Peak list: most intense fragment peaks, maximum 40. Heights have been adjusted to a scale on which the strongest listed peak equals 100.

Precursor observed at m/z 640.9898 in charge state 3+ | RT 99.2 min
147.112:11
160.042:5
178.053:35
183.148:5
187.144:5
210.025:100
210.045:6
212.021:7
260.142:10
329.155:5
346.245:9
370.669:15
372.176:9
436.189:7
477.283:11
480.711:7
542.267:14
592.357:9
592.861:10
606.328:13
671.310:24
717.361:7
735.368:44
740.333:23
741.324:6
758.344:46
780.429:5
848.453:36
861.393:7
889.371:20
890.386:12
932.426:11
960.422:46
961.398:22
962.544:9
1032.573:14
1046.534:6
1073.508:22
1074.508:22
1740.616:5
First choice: RGDVNESMALIEEMKAK 0.99
Modifications: none | Chemical formula: C79H137N23O28S2 | Theoretical neutral mass: 1919.9445 Da | Cleavages seen: 12 of 16
Fragment assignments: 147.112 y1 +K; 346.245 y3 +KA; 477.283 y4 +M; 606.328 y5 +E; 735.368 y6 +E; 848.453 y7 +I; 1032.573 y9 +AL; 329.155 b3 +RGD; 542.267 b5 +VN; 671.310 b6 +E; 758.344 b7 +S; 889.371 b8 +M; 960.422 b9 +A; 480.711 b9^2; 1073.508 b10 +L; 717.361 y6-18; 740.333 b7-18; 741.324 b7-17; 370.669 b7-18^2; 436.189 b8-18^2; 932.426 a9; 260.142 int MK; 372.176 int IEE; 1074.508 b10 M+1

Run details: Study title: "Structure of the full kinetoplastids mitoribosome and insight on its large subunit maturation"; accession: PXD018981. Organisms in this study: Leishmania tarentolae and Trypanosoma cruzi cruzi. Proteins were cut into peptides with trypsin. Which instrument? Q Exactive.